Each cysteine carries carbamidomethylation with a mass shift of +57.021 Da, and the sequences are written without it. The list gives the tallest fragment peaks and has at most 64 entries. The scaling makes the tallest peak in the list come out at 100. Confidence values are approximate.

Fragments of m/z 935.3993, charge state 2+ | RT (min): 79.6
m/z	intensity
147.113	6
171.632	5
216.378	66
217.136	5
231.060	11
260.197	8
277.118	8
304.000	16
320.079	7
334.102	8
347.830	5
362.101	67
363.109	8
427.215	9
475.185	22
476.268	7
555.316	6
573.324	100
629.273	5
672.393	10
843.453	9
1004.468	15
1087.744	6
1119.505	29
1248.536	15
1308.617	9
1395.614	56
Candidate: DDMIFEDCGN[Deamidated]VPSELK
Probability correct: 0.95
PTMs: deamidation on N10
Elemental formula: C78H120N18O31S2
Mass error: +1.7 ppm
Bond coverage: 11 of 15
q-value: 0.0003
Protein match: Sodium/potassium-transporting ATPase subunit beta (ATP1B1, G3MWR4)
Position in protein: 119-134
Precursor neutral mass: 1868.784 Da
Stretches of unproven order: C8-N10, S13-E14
Identified fragments:
| m/z | ion |
|---|---|
| 147.11 | y(1)+ |
| 231.06 | b(2)+ |
| 260.20 | y(2)+ |
| 277.12 | internal FE |
| 334.10 | a(3)+ |
| 362.10 | b(3)+ |
| 427.22 | internal PSEL |
| 475.19 | b(4)+ |
| 476.27 | y(4)+ |
| 555.32 | y(5)-H2O+ |
| 573.32 | y(5)+ |
| 672.39 | y(6)+ |
| 1004.47 | y(9)+ |
| 1119.51 | y(10)+ |
| 1248.54 | y(11)+ |
| 1395.61 | y(12)+ |

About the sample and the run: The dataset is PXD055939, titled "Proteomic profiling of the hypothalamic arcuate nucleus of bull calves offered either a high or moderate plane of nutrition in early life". Organism(s): Bos taurus. Tissue homogenised with beads, protein extracted and digested with the PreOmics iST kit; peptides in 3% acetonitrile/0.1% formic acid analysed by label-free nanoLC-MS/MS on an M-Class UPLC coupled to a Q Exactive HF-X; MaxQuant/Andromeda search. The protease here was trypsin. Fragmentation: HCD.